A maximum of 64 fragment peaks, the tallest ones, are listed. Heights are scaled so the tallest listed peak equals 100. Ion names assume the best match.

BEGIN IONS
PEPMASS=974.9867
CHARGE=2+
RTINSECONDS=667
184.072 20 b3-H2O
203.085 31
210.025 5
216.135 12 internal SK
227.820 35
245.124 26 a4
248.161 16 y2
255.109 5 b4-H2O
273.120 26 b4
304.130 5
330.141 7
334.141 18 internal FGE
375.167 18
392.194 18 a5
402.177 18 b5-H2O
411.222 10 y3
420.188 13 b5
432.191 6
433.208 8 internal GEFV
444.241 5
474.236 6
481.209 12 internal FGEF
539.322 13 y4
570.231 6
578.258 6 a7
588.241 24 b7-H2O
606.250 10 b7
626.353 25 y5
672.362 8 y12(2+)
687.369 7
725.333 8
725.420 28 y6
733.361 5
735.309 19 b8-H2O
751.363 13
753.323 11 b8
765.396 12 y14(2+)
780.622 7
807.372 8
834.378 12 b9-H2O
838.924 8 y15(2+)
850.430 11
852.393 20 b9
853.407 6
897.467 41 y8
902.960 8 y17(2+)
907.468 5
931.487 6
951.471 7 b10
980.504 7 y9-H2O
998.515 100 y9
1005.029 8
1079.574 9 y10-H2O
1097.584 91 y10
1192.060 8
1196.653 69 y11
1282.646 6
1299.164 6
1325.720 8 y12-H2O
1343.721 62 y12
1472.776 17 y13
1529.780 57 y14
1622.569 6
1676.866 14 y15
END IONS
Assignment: GSGAFGEFVVTGDVSKYTK (prob. 99%)
Mods: none
Precursor mass error: +0.5 ppm
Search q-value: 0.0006
Measured neutral mass: 1947.959 Da
Stretches of unproven order: G1-S2, G3-A4, G12-D13, T18-K19

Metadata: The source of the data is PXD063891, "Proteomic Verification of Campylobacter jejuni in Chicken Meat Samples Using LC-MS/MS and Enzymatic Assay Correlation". Colonies lysed in urea or SDS loading buffer with heat, short SDS-PAGE stacking into one band, in-gel trypsin digestion, desalting; nanoLC C18 20-min gradient, Orbitrap Exploris 240 positive mode DDA. Sample details: material: bacterial colonies isolated from retail chicken meat; medium: selective agar, microaerobic, 37 °C; extract: whole-cell lysate, in-gel trypsin digest. Proteins were proteolysed with trypsin. Measurements were performed with Orbitrap Exploris 240 as the instrument.